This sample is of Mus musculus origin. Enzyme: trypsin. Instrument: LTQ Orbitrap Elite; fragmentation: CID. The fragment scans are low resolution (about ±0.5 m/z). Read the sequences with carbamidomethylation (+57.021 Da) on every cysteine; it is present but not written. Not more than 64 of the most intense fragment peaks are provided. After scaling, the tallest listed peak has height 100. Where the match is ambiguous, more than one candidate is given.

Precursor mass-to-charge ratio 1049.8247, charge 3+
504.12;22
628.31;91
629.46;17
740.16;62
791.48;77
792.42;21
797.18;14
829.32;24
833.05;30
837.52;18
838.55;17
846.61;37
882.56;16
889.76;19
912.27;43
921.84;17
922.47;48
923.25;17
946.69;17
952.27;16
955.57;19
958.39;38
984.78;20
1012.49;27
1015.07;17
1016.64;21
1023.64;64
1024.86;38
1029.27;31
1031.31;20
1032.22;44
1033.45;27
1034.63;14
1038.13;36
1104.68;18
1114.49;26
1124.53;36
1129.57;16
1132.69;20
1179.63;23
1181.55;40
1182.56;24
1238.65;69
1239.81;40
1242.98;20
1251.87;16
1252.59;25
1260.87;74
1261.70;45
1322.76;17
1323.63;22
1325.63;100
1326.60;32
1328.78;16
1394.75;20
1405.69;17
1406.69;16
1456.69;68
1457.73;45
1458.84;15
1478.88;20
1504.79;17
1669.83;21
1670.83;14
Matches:
  CDIDIRKDLYAN[+0.9840]NVMSGGTTMYPGIADR, more likely than not
  CDIDIRKDLYANN[+0.9840]VMSGGTTMYPGIADR, less likely
  CDIDIR[+0.9840]KDLYANNVMSGGTTMYPGIADR, less likely
Localization is not certain.
Protein's organism: Mus musculus
Fragment assignments (top candidate): [(1325.63, "y13"), (628.31, "y6"), (791.48, "y7"), (1260.87, "b22(2+)"), (1238.65, "y12"), (1456.69, "y14"), (1023.64, "y9"), (740.16, "b12(2+)"), (922.47, "y8"), (1457.73, "y14 isotope"), (912.27, "b15(2+)"), (1239.81, "y12 isotope"), (1181.55, "y11"), (958.39, "y26(3+)"), (846.61, "b14(2+)"), (1124.53, "y10"), (1326.60, "y13 isotope"), (1012.49, "b18(2+)"), (1182.56, "y11 isotope"), (504.12, "b4"), (1016.64, "b8"), (792.42, "y7 isotope"), (1669.83, "y16"), (955.57, "b16(2+)"), (837.52, "b14-H2O(2+)"), (1104.68, "b20-H2O(2+)"), (946.69, "b16-H2O(2+)"), (1322.76, "y24(2+)"), (629.46, "y6 isotope"), (1129.57, "b9"), (1328.78, "b24-H2O(2+)"), (1670.83, "y16 isotope"), (797.18, "b13(2+)")]